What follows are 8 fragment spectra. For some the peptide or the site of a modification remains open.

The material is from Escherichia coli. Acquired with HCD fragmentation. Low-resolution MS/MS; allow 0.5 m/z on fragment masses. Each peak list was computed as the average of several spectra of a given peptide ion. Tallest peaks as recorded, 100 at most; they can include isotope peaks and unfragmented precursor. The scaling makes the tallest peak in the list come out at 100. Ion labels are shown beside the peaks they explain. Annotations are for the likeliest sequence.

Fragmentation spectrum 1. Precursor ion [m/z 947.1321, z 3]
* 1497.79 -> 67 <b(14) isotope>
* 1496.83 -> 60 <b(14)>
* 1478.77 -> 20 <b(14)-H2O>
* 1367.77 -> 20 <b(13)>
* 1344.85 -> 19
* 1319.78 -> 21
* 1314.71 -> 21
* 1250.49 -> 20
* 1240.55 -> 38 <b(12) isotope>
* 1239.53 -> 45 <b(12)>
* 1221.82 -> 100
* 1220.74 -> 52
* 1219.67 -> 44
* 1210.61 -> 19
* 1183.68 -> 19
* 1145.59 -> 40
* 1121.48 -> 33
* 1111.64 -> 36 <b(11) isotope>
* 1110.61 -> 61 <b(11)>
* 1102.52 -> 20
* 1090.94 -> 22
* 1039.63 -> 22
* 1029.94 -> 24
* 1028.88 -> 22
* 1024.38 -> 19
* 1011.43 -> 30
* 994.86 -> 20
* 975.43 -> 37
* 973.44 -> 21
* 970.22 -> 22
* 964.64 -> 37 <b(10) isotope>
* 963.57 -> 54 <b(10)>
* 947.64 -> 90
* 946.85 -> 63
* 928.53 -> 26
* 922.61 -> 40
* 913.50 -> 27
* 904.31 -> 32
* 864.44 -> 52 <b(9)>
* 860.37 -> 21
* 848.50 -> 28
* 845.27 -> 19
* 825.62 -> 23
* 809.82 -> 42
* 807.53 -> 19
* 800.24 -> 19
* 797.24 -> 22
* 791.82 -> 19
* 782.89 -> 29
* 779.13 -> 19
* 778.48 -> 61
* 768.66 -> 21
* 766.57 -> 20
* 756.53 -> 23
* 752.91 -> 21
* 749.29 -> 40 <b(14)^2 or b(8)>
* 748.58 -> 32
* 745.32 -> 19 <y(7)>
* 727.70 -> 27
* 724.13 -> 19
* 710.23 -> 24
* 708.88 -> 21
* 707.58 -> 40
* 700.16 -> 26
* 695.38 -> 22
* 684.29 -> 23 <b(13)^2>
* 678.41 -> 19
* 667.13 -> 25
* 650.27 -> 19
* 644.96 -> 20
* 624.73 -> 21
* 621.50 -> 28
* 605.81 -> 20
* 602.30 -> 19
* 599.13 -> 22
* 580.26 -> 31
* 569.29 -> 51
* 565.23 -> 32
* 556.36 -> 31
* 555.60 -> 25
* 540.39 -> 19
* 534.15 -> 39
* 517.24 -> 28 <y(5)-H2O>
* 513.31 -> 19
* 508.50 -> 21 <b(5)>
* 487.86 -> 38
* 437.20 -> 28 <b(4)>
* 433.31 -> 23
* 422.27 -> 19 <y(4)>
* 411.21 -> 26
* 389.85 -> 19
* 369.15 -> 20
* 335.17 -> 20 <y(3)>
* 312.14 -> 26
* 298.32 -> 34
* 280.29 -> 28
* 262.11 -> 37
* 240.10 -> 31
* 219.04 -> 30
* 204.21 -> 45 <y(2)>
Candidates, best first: {"GEIHAAGLDVFEQEPLSVDSPLLSMAN": 0.99}
Share of listed intensity explained: 24%; Cleavages seen: 12 of 26

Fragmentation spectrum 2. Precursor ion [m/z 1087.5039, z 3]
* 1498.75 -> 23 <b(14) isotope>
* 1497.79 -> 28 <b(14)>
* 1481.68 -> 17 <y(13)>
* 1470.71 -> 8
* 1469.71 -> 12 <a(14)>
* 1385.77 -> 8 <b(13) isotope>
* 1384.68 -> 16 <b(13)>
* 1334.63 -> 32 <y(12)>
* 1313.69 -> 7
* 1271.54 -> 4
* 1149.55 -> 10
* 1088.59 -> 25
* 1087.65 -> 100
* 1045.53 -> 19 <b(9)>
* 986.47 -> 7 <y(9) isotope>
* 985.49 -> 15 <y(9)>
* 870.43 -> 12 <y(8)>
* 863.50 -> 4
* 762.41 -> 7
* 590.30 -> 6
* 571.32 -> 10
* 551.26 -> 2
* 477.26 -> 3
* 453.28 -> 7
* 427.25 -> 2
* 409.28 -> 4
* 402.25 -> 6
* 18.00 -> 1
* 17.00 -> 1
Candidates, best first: {"IAEC(cam)YVTAHPNAGLPNAFGEYDL(+6)DADTMAK": 0.90}
Share of listed intensity explained: 48%; Cleavages seen: 7 of 29

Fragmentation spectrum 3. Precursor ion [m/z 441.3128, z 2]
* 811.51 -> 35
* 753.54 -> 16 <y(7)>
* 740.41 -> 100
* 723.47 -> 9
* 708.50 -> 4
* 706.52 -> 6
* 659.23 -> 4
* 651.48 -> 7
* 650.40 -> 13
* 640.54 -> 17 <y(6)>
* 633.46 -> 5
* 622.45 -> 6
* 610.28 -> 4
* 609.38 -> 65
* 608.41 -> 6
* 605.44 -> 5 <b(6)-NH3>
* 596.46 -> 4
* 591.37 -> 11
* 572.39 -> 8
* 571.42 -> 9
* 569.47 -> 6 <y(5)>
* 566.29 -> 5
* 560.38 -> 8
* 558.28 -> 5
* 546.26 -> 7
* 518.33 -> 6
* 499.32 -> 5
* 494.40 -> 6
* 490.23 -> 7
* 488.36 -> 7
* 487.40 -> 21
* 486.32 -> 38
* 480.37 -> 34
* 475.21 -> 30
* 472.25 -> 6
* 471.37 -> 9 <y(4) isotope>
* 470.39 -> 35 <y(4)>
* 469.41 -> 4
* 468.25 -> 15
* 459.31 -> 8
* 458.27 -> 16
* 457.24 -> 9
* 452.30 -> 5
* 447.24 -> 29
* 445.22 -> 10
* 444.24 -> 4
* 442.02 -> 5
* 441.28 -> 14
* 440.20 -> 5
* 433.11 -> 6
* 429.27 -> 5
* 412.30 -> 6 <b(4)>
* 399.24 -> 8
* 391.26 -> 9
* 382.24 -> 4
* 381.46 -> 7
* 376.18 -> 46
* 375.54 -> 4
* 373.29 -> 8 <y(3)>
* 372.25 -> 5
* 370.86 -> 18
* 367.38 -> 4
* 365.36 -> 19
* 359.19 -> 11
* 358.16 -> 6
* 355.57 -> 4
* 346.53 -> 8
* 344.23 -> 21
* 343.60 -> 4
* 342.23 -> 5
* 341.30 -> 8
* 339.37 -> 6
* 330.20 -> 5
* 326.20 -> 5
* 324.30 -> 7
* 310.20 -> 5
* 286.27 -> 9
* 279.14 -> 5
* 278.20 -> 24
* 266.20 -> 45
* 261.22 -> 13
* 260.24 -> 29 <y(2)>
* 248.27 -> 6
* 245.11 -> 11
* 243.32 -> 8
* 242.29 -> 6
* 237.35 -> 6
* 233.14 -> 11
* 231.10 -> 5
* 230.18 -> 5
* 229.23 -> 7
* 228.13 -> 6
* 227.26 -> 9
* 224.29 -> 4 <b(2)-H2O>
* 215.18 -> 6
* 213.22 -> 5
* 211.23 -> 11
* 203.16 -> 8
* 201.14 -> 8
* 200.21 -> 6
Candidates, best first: {"KLAVPLIK": 0.90}
Share of listed intensity explained: 11%; Cleavages seen: 6 of 7

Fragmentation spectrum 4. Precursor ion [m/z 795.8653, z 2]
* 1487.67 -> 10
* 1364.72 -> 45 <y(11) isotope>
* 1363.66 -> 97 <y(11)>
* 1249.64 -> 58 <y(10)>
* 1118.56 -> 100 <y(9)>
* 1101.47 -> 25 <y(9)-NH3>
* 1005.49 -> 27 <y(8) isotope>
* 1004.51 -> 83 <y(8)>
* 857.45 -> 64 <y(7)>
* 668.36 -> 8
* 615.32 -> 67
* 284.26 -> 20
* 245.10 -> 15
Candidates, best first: {"NLNMNFEL(+6)SDEMK": 0.90}
Share of listed intensity explained: 81%; Cleavages seen: 5 of 12

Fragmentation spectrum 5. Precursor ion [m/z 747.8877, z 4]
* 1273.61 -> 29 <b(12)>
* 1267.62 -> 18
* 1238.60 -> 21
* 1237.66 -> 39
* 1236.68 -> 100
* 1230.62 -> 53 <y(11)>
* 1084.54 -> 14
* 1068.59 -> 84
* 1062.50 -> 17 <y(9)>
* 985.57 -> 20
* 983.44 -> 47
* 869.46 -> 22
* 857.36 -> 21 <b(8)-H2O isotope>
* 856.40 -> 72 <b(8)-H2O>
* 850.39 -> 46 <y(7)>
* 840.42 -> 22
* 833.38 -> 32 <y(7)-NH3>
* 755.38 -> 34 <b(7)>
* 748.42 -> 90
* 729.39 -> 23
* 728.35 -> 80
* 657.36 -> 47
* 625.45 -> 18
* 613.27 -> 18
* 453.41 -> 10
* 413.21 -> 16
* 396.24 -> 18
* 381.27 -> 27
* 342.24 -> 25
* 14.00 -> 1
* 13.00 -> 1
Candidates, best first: {"DKPEDAVL(+6)DVQGIATVTPAIVQAC(cam)TQDK": 0.60, "other": 0.40}

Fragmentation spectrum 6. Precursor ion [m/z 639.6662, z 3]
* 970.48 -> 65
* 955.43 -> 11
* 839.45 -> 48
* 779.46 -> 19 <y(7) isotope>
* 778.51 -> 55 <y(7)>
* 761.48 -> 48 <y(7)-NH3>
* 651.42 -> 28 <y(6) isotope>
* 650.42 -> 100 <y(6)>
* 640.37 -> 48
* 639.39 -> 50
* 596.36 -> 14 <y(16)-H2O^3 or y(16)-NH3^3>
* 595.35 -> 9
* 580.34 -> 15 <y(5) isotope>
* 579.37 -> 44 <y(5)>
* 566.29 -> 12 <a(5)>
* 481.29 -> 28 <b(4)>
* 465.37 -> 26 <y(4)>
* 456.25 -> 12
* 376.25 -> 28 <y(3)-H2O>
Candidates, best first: {"IETHLEDMVAQANAQL(+6)K": 0.90}
Share of listed intensity explained: 63%; Cleavages seen: 5 of 16

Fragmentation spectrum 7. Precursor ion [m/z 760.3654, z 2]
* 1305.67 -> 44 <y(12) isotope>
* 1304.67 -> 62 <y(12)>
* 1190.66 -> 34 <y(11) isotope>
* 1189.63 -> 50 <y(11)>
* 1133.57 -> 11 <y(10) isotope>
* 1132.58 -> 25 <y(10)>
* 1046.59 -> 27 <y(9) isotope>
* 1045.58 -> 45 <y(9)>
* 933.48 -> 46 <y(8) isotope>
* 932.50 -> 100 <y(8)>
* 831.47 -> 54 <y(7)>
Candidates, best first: {"NTDGSLTLELEDGR": 0.90}
Share of listed intensity explained: 100%; Cleavages seen: 6 of 13

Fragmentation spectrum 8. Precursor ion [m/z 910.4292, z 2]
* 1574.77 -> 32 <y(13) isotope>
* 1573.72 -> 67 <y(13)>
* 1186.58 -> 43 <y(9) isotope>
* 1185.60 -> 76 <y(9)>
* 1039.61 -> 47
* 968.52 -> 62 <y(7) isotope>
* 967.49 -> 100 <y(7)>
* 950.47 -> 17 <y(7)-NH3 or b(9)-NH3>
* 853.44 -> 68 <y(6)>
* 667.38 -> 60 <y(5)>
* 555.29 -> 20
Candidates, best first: {"FVSGDEFANWLNQHR": 0.90}
Share of listed intensity explained: 89%; Cleavages seen: 5 of 14